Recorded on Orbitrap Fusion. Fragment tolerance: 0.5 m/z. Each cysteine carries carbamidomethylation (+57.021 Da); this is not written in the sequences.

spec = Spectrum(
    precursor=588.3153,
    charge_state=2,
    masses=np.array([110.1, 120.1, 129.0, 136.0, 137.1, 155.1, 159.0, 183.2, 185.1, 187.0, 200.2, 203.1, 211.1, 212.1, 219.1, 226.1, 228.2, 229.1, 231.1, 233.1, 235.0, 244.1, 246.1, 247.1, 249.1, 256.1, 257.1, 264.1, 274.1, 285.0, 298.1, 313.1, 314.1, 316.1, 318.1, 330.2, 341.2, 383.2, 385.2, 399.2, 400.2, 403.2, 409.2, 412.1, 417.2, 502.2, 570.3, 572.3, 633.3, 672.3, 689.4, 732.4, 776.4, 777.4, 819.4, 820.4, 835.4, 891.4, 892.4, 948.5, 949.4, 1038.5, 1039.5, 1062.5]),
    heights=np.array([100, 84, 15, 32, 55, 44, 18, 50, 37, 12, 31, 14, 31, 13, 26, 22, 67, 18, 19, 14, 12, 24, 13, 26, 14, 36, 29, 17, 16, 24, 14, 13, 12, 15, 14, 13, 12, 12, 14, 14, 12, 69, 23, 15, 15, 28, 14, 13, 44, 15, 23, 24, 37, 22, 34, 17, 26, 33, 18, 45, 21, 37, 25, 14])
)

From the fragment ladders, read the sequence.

Since the precursor at m/z 588.3153 has charge 2+, its neutral mass is 1174.616 Da.

y series, read from the C-terminus, beginning at water plus a proton (19.018):
y ion 155.1: +136.1 = a gap, left open
y ion 256.1: +101.0 = T
y ion 403.2: +147.1 = F
y ion 502.2: +99.0 = V
y ion 633.3: +131.1 = M
y ion 732.4: +99.1 = V
y ion 819.4: +87.0 = S
y ion 948.5: +129.1 = E
y ion 1062.5: +114.0 = N
Difference between MH+ and the last y ion: 113.1 = L/I

Combined: LNESVMVFT[gap 136.1]. These steps give only the mass of each gap. L is written for L/I.

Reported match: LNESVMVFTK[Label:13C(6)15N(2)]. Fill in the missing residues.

K[Label:13C(6)15N(2)] accounts for the 136.1 gap (calc. 136.109).
Peptide mass: 1174.615 Da (calculated).

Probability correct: 99%
Ion assignments:
120.1,immonium F
137.1,y1-H2O
155.1,y1
200.2,a2
211.1,b2-NH3
228.2,b2
256.1,y2
385.2,y3-H2O
403.2,y3
502.2,y4
633.3,y5
732.4,y6
819.4,y7
820.4,y7 M+1
948.5,y8
949.4,y8 M+1
1062.5,y9